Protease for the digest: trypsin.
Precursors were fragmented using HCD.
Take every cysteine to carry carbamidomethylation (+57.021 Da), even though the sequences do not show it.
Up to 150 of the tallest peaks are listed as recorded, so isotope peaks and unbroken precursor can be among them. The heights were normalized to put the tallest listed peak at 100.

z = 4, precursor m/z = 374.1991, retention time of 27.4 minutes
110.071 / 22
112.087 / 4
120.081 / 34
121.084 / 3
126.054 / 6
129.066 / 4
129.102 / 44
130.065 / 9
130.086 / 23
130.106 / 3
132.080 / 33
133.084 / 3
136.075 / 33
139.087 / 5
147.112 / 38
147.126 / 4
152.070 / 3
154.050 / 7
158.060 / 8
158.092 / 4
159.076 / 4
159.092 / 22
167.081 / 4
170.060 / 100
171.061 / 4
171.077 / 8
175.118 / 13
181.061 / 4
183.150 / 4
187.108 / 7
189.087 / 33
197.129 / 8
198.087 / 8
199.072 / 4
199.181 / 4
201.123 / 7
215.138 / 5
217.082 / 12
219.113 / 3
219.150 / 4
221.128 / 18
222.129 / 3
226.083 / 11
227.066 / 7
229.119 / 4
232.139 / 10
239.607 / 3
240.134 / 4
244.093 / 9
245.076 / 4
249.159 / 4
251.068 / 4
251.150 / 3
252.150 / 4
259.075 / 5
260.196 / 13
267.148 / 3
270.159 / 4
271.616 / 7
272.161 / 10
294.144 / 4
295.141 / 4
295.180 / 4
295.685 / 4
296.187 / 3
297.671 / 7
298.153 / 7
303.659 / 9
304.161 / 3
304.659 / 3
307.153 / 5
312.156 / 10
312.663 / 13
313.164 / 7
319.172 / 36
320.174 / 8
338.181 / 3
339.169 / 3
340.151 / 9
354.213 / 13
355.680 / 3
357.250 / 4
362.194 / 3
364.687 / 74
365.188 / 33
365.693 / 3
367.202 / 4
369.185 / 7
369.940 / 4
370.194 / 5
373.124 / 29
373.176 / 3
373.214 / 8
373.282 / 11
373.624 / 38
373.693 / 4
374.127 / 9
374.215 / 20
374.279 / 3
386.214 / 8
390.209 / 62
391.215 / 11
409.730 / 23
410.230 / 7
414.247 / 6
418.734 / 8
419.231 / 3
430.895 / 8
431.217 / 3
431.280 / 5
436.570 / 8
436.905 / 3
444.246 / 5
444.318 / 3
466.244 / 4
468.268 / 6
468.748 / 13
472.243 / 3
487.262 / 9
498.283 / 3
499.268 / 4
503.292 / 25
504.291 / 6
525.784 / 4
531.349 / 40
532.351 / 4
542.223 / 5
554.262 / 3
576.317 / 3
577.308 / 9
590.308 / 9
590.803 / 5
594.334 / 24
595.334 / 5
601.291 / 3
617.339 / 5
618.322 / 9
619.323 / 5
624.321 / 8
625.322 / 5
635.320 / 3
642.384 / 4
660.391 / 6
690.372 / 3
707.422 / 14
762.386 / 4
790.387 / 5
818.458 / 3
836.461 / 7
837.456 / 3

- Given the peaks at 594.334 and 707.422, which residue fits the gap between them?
  Measured gap 113.088 versus residue mass 113.084: a match to leucine or isoleucine (L/I).

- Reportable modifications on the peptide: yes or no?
  No, none to report.

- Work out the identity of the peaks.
  147.112: y1
594.334: y4
297.671: y4++
707.422: y5
354.213: y5++
836.461: y6
418.734: y6++
468.268: y7++
525.784: y8++
590.308: y9++
436.570: y10+++
158.092: b2++
129.102: y1-H2O
130.086: y1-NH3
414.247: y3-NH3
577.308: y4-NH3
818.458: y6-H2O
409.730: y6-H2O++
298.153: b2-NH3
542.223: b4-NH3
271.616: b4-NH3++
369.940: p-NH3++++
472.243: int KEDV
112.087: immonium R-NH3
136.075: immonium Y
159.092: immonium W
130.106: y1-H2O iso1
370.194: p-NH3++++ iso1
410.230: y6-H2O++ iso1
436.905: y10+++ iso1
595.334: y4 iso1

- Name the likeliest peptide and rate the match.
  1) WKEDVELYRQK (prob. 0.99)

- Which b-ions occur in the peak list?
  b2.

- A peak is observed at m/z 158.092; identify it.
  The ion b2++ accounts for m/z 158.092: the first 2 residues (WK), charge 2+.